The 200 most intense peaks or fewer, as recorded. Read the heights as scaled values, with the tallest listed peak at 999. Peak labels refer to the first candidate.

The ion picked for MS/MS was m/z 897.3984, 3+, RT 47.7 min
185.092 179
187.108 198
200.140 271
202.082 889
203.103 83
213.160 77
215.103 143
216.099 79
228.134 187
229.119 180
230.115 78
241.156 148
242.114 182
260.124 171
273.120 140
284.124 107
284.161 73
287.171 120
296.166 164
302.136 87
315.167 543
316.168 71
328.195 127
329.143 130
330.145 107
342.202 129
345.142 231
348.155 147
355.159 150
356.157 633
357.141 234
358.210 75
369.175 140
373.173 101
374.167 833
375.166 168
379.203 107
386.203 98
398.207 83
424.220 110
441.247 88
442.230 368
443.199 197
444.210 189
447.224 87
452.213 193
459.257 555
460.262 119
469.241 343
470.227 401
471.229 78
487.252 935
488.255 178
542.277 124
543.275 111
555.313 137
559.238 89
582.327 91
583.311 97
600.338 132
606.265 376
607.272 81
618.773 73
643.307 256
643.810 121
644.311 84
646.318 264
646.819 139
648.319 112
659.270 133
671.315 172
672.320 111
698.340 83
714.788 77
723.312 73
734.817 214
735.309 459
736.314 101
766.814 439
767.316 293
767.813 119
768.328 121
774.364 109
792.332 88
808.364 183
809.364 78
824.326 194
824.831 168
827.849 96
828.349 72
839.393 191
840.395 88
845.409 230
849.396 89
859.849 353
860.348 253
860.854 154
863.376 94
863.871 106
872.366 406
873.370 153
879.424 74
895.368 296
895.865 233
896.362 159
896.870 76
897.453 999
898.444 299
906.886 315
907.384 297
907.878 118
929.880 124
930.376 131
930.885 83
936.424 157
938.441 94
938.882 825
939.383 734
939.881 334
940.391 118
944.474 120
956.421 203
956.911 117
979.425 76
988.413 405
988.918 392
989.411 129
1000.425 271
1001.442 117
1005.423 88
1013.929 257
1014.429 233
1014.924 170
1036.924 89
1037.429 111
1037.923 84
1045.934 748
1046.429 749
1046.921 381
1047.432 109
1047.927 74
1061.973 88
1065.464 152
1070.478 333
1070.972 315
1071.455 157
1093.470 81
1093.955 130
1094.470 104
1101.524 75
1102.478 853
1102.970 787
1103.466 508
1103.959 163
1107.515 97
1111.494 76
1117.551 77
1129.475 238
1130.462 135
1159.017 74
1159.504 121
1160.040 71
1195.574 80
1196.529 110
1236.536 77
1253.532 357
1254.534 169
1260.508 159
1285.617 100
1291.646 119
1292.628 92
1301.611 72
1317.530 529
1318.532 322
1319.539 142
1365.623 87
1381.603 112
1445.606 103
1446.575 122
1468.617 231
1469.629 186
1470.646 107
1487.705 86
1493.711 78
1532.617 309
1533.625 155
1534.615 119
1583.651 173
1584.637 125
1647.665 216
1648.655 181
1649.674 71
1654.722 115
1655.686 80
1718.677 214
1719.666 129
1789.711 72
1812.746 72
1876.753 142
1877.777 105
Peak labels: 296.166 -> y2, 443.199 -> y3, 606.265 -> y4, 735.309 -> y5, 872.366 -> y6, 1000.425 -> y7, 1129.475 -> y8, 1260.508 -> y9, 1317.530 -> y10, 659.270 -> y10++, 1532.617 -> y12, 766.814 -> y12++, 1647.665 -> y13, 824.326 -> y13++, 1718.677 -> y14, 859.849 -> y14++, 1789.711 -> y15, 895.368 -> y15++, 1876.753 -> y16, 938.882 -> y16++, 988.413 -> y17++, 1045.934 -> y18++, 1102.478 -> y19++, 1159.017 -> y20++, 260.124 -> b3, 374.167 -> b4, 487.252 -> b5, 600.338 -> b6, 379.203 -> y3-CH4SO, 671.315 -> y5-CH4SO, 808.364 -> y6-CH4SO, 936.424 -> y7-CH4SO, 1065.464 -> y8-CH4SO, 1253.532 -> y10-CH4SO, 714.788 -> y11-NH3++, 1468.617 -> y12-CH4SO, 734.817 -> y12-CH4SO++, 1583.651 -> y13-CH4SO, 792.332 -> y13-CH4SO++, 827.849 -> y14-CH4SO++, 1812.746 -> y16-CH4SO, 906.886 -> y16-CH4SO++, 929.880 -> y16-H2O++, 956.421 -> y17-CH4SO++, 1013.929 -> y18-CH4SO++, 1036.924 -> y18-H2O++, 1070.478 -> y19-CH4SO++, 1093.470 -> y19-H2O++, 1093.955 -> y19-NH3++, 242.114 -> b3-H2O, 356.157 -> b4-H2O, 357.141 -> b4-NH3, 469.241 -> b5-H2O, 470.227 -> b5-NH3, 582.327 -> b6-H2O, 583.311 -> b6-NH3, 698.340 -> b7-NH3, 459.257 -> a5, 187.108 -> VS internal, 200.140 -> NI-CO internal, 202.082 -> SN internal, 215.103 -> DV internal, 216.099 -> SQ internal, 228.134 -> NI internal, 229.119 -> ID internal, 230.115 -> SAA internal, 273.120 -> ASN internal, 284.124 -> DVS-H2O internal, 302.136 -> DVS internal, 315.167 -> SNI internal, 342.202 -> IID internal, 345.142 -> SAAD internal, 373.173 -> DVSA internal, 386.203 -> ASNI internal, 316.168 -> SNI internal 13C, 460.262 -> a5 13C, 471.229 -> b5-NH3 13C, 488.255 -> b5 13C, 607.272 -> y4 13C, 672.320 -> y5-CH4SO 13C, 736.314 -> y5 13C, 767.316 -> y12++ 13C, 767.813 -> y12++ 13C2, 809.364 -> y6-CH4SO 13C, 824.831 -> y13++ 13C, 828.349 -> y14-CH4SO++ 13C, 860.348 -> y14++ 13C, 860.854 -> y14++ 13C2, 873.370 -> y6 13C, 895.865 -> y15++ 13C, 896.362 -> y15++ 13C2, 896.870 -> y15++ 13C3, 907.384 -> y16-CH4SO++ 13C, 907.878 -> y16-CH4SO++ 13C2, 930.376 -> y16-H2O++ 13C, 930.885 -> y16-H2O++ 13C2, 939.383 -> y16++ 13C, 939.881 -> y16++ 13C2, 940.391 -> y16++ 13C3, 988.918 -> y17++ 13C, 989.411 -> y17++ 13C2, 1014.429 -> y18-CH4SO++ 13C, 1014.924 -> y18-CH4SO++ 13C2, 1037.429 -> y18-H2O++ 13C, 1037.923 -> y18-H2O++ 13C2, 1046.429 -> y18++ 13C, 1046.921 -> y18++ 13C2, 1070.972 -> y19-CH4SO++ 13C, 1102.970 -> y19++ 13C, 1103.466 -> y19++ 13C2, 1103.959 -> y19++ 13C3, 1254.534 -> y10-CH4SO 13C, 1318.532 -> y10 13C, 1319.539 -> y10 13C2, 1469.629 -> y12-CH4SO 13C, 1533.625 -> y12 13C, 1534.615 -> y12 13C2, 1648.655 -> y13 13C, 1719.666 -> y14 13C
First choice: TASNIIDVSAADSQGMEQHEYM(+15.99)DR(+6.02)
Match confidence: near certain
Chemical formula: C102[13C]6H170N32O44S2 | Precursor mass error: +1.6 ppm | Bonds covered: 19 of 23 | Order not fixed by the main ion series: T1-S3, S13-Q14, D23-R24

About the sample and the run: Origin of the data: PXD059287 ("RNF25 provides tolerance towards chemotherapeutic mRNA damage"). Material from Homo sapiens was analysed. Experimental condition: strain: HAP1; material: cells; dose: 5 µM; time: 4 hours; extract: diGly (ubiquitin remnant) peptide enrichment. Cleavage enzyme: trypsin. The mass spectrometer used was Q Exactive Plus, with HCD as the fragmentation method.